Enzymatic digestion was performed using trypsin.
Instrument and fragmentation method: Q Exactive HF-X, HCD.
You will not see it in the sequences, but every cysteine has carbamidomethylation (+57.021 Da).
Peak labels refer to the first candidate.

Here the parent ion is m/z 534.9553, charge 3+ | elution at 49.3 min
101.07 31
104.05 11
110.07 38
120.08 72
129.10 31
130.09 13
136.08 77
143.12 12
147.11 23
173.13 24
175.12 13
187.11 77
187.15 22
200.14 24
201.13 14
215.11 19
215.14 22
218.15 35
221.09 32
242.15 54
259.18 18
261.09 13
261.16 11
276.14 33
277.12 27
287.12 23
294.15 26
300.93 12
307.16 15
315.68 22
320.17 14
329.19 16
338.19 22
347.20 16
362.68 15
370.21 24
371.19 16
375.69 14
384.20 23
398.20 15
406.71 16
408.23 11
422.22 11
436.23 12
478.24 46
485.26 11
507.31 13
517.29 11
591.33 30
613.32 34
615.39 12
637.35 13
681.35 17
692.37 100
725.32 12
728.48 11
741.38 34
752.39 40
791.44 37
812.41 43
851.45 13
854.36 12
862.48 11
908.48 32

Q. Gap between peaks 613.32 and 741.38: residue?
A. The observed gap, 128.06, agrees with the residue mass of glutamine (Q), 128.06.

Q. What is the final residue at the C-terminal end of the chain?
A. Lysine, K.

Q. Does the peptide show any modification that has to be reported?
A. No, none.

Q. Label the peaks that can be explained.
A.
| m/z | ion |
|---|---|
| 147.11 | y1 +K |
| 218.15 | y2 +A |
| 347.20 | y3 +E |
| 478.24 | y4 +M |
| 591.33 | y5 +L |
| 692.37 | y6 +T |
| 791.44 | y7 +V |
| 862.48 | y8 +A |
| 201.13 | b2 +SL |
| 338.19 | b3 +H |
| 485.26 | b4 +F |
| 613.32 | b5 +Q |
| 307.16 | b5++ |
| 741.38 | b6 +Q |
| 371.19 | b6++ |
| 812.41 | b7 +A |
| 406.71 | b7++ |
| 129.10 | y1-H2O |
| 130.09 | y1-NH3 |
| 200.14 | y2-H2O |
| 329.19 | y3-H2O |
| 362.68 | b6-NH3++ |
| 398.20 | b7-NH3++ |
| 173.13 | a2 |
| 187.15 | int TL-CO |
| 215.14 | int TL |
| 261.09 | int ME |
| 276.14 | int FQ |
| 101.07 | imm Q |
| 104.05 | imm M |
| 110.07 | imm H |
| 120.08 | imm F |

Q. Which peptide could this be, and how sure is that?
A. SLHFQQAVTLMEAK [very strong, 99%]

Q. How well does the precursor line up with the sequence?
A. theoretical_mz=534.9485; error=+12.8 ppm.

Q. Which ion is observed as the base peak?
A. m/z 692.37 = y6; the last 6 residues (TLMEAK), charge 1+.

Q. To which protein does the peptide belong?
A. Gfo/Idh/MocA family oxidoreductase (RAK27_08330, A0AAW9K5K4, Carnobacterium maltaromaticum), residues 74 to 87.